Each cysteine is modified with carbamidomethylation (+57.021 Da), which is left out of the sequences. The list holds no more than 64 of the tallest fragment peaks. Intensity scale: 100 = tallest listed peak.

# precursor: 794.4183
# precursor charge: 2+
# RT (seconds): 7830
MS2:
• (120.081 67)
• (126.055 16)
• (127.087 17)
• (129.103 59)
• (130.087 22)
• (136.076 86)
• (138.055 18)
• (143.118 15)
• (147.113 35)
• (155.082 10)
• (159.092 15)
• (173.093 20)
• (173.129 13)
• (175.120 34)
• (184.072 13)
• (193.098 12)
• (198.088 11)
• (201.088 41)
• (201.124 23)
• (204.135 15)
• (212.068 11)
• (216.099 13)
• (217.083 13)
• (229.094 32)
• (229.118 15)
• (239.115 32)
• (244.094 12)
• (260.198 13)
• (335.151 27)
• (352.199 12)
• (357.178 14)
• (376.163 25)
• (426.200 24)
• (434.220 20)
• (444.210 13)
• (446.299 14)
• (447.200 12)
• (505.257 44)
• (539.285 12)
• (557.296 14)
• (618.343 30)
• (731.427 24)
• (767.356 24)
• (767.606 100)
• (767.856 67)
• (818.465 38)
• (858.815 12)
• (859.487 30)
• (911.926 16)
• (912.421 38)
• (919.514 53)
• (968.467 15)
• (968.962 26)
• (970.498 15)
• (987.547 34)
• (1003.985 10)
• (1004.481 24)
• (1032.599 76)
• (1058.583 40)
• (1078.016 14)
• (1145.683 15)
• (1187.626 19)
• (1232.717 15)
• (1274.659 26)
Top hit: AELSEAQQLLAVCR (prob. 0.99)
Modifications: only the fixed ones
Precursor mass error: +8.4 ppm
Matched intensity: 23%
Bonds covered: 12 of 13
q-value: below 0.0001
Order not fixed by the main ion series: A1-E2
What each peak is: 173.093 is a_2, 175.120 is y_1, 201.088 is b_2, 335.151 is y_2, 434.220 is y_3, 505.257 is y_4, 618.343 is y_5, 731.427 is y_6, 859.487 is y_7, 987.547 is y_8, 1058.583 is y_9, 1187.626 is y_10, 1274.659 is y_11
Likely co-fragmented peptide: IDQSILTGESVSVIK, charge 2, m/z 794.95; its peaks: 147.113 is y_1, 229.118 is b_2, 260.198 is y_2, 357.178 is b_3, 444.210 is b_4, 446.299 is y_4, 557.296 is b_5, 818.465 is y_8, 919.514 is y_9, 1032.599 is y_10, 1145.683 is y_11, 1232.717 is y_12

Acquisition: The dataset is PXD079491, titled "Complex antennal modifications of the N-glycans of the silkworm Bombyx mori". The material is from Bombyx mori. Conditions of this sample: extract: HILIC glycopeptide enrichment, trypsin in-solution digest. The digesting enzyme was trypsin. Acquired on Q Exactive HF with HCD.